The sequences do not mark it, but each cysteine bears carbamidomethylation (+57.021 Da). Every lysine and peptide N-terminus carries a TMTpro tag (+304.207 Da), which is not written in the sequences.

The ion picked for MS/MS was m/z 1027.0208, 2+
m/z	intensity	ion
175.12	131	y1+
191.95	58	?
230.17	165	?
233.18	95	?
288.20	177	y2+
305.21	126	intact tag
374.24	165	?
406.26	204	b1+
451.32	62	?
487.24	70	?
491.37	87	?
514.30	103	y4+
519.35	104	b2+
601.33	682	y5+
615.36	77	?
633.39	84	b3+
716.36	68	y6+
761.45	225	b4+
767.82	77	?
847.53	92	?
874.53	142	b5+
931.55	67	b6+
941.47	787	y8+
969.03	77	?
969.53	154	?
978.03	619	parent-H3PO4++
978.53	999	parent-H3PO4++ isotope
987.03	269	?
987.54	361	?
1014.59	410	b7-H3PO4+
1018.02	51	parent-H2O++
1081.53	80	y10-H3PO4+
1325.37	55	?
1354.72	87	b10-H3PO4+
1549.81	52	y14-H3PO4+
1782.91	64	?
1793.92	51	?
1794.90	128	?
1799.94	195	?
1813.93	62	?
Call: TLNQLGT[Phospho]PQDSPELR 0.99
Modifications: phosphorylation on T7 | Molecular formula: C78[13C]7H143N22[15N]2O32P | Precursor mass error: +2.8 ppm | Explained intensity: 69% | Backbone bonds with an ion: 12 of 14 | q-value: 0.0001 | Source protein: Syntaxin-7 (Stx7, O70439) | Location: 35-49 | Residues the ladder does not order: P8-Q9, P12-E13

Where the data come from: Organism(s): Mus musculus. Experimental condition: material: whole brain; time: postnatal day 21; extract: phosphopeptide immunoaffinity enrichment. Digestion: trypsin. Instrument: Orbitrap Fusion, HCD.